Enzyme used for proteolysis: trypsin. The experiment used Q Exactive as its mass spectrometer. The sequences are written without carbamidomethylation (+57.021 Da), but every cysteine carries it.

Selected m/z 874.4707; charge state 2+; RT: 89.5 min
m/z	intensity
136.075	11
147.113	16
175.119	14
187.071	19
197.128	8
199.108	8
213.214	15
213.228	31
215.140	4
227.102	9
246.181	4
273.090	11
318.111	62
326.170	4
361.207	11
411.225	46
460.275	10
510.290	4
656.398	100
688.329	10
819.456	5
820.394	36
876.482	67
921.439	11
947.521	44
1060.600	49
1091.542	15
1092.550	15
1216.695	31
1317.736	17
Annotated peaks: 136.075 is Y immonium, 147.113 is y1, 187.071 is b2, 197.128 is int. PV, 215.140 is int. LT, 246.181 is y2, 318.111 is b3, 361.207 is y3, 411.225 is int. PVVD, 460.275 is y4, 510.290 is int. PVVDV, 656.398 is y6, 688.329 is b7, 819.456 is y7, 876.482 is y8, 947.521 is y9, 1060.600 is y10, 1092.550 is b11, 1216.695 is y12, 1317.736 is y13
Likeliest peptide: DAMLTGVLAGYPVVDVK, 99%
Chemical formula: C79H130N18O24S | Monoisotopic mass: 1746.9226 Da | Error: +2.4 ppm | Matched intensity: 77% | Backbone bonds with an ion: 13 of 16 | Observed mass: 1746.927 Da | Termini: one end was not made by the enzyme | Residues the ladder does not order: D1-A2, G6-V7, P12-V13